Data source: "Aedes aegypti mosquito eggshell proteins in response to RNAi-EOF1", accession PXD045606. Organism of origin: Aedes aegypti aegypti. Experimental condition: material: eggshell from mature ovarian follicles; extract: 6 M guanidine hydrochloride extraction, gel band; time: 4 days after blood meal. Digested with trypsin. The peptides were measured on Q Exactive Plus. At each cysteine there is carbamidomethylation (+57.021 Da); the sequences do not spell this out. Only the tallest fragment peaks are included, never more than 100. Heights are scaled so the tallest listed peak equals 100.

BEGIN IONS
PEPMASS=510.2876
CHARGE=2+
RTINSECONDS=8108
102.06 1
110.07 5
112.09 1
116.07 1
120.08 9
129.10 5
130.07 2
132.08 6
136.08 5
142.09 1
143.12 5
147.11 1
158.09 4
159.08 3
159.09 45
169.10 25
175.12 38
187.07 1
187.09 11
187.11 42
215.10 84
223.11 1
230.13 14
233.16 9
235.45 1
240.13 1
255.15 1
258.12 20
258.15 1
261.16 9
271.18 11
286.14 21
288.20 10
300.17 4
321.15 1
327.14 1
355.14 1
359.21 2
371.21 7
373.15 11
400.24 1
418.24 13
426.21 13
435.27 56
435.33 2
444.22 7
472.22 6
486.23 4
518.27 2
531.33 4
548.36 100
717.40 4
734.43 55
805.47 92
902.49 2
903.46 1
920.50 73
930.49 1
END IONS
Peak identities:
175.12 y1
288.20 y2
435.27 y3
548.36 y4
734.43 y5
805.47 y6
920.50 y7
215.10 b2
286.14 b3
472.22 b4
158.09 y1-NH3
271.18 y2-NH3
418.24 y3-NH3
531.33 y4-NH3
359.21 y5-NH3++
902.49 y7-H2O
187.11 a2
258.15 a3
444.22 a4
159.08 internal DA-CO
187.07 internal DA
230.13 internal AW-CO
233.16 internal IF-CO
258.12 internal AW
261.16 internal IF
300.17 internal WI
371.21 internal AWI
373.15 internal DAW
486.23 internal DAWI
518.27 internal AWIF
112.09 Imm-R-NH3
120.08 Imm-F
159.09 Imm-W
Likeliest peptide: VDAWIFIR - 0.99
Elemental formula: C50H74N12O11
Share of listed intensity explained: 88%
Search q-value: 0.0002